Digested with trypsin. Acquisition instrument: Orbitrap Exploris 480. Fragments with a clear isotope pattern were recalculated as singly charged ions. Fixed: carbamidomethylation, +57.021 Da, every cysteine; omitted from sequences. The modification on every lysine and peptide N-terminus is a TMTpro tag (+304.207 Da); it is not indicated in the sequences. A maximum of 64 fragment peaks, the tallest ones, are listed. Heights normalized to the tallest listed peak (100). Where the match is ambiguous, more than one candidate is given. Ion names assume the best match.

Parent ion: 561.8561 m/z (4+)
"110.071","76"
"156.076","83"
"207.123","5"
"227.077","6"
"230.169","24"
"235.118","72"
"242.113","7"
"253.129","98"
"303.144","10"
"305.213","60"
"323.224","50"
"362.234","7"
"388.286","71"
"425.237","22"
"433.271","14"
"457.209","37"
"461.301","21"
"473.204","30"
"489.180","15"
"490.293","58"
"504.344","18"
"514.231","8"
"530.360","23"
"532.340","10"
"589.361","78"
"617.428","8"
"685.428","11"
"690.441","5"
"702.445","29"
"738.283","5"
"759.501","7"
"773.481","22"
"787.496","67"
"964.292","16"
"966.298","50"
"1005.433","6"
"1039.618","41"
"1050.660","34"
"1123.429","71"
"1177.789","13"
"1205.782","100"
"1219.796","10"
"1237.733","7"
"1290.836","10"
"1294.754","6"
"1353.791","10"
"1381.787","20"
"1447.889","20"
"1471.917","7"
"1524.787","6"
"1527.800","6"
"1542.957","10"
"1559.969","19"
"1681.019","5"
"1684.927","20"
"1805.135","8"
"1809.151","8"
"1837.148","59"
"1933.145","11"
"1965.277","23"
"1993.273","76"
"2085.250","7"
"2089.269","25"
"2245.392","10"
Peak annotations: y1 +H (156.076), y2 +P (253.129), y3 +K (685.428), y7 (1039.618), y8 +K (1471.917), y9 +A (1542.957), b1 +G (362.234), b2 +Q (490.293), b3 +V (589.361), b4 +L (702.445), b5 +A (773.481), b6 +K (1205.782), b10 (1559.969), y2-H2O (235.118), a6 (1177.789), internal-PGS (242.113), internal-LAK (617.428), internal-GSIK (690.441), internal-PGSIK (787.496), Imm-H (110.071), whole tag (305.213)
Candidates, best first:
- GQVLAKPGSIKPH (0.99)
Mods: only the fixed ones
Calculated monoisotopic mass: 2243.3936 Da
Measured neutral mass: 2243.395 Da
Order not fixed by the main ion series: P7-I10